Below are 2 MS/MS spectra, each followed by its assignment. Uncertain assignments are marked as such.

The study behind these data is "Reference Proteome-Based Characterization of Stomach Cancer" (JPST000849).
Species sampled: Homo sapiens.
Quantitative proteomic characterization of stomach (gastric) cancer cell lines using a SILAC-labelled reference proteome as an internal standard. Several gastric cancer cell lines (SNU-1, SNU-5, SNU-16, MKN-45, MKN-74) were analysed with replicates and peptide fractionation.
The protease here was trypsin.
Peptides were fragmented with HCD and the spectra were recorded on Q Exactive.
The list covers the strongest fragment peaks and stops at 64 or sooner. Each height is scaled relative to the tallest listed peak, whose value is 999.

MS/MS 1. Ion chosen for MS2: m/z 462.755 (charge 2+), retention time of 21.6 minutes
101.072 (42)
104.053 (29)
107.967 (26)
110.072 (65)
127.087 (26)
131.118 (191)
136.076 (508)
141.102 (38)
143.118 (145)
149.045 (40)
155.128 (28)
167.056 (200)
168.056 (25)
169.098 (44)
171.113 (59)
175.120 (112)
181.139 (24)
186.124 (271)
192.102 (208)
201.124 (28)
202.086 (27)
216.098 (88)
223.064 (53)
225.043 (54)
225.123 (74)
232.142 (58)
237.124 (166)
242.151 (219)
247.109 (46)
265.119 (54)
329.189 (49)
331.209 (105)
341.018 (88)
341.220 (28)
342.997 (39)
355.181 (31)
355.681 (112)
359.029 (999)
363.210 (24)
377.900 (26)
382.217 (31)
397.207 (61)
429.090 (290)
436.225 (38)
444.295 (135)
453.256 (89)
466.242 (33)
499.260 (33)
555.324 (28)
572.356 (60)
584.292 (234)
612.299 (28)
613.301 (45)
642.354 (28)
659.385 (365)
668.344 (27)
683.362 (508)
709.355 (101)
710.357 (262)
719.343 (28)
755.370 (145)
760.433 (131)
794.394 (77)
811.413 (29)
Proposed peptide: LQVMANSR(+6.02)
Assignment confidence: 95%
Formula: C31[13C]6H67N13O12S; Matched intensity: 20%; Cleavages seen: 6 of 7; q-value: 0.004; Precursor neutral mass: 923.495 Da
Ions assigned: Imm-Q = 101.072 | Imm-M = 104.053 | y1 = 181.139 | b2-NH3 = 225.123 | b2 = 242.151 | b3 = 341.220 | y3 = 382.217 | y7-H2O++ = 397.207 | y4-NH3 = 436.225 | y4 = 453.256 | y5 = 584.292 | y6 = 683.362 | y7-NH3 = 794.394 | y7 = 811.413
Probable second peptide in the scan: YTSQIVGR, charge 2, m/z 462.25; its peaks: y1 = 175.120 | y2 = 232.142 | b2 = 265.119 | y3 = 331.209 | y4 = 444.295 | y5 = 572.356 | y6 = 659.385 | y7 = 760.433

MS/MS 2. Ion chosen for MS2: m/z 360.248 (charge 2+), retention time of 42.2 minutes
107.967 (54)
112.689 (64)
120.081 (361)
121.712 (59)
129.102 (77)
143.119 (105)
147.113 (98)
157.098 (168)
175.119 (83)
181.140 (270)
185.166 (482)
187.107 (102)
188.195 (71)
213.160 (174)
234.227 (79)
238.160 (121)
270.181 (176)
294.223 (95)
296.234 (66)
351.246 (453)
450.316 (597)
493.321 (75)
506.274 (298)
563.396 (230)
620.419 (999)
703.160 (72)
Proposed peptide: VGLVIGR(+6.02)
Assignment confidence: 50%
Could also be: VGIVIGR(+6.02) (50%)
Mass alone cannot separate the I and L versions.
Precursor neutral mass: 718.481 Da
Ions assigned, taking the likeliest candidate: a2 = 129.102 | b2 = 157.098 | y1 = 181.140 | int LV-CO = 185.166 | int LV = 213.160 | y2 = 238.160 | b3 = 270.181 | y3 = 351.246 | y4 = 450.316 | y5 = 563.396 | y6 = 620.419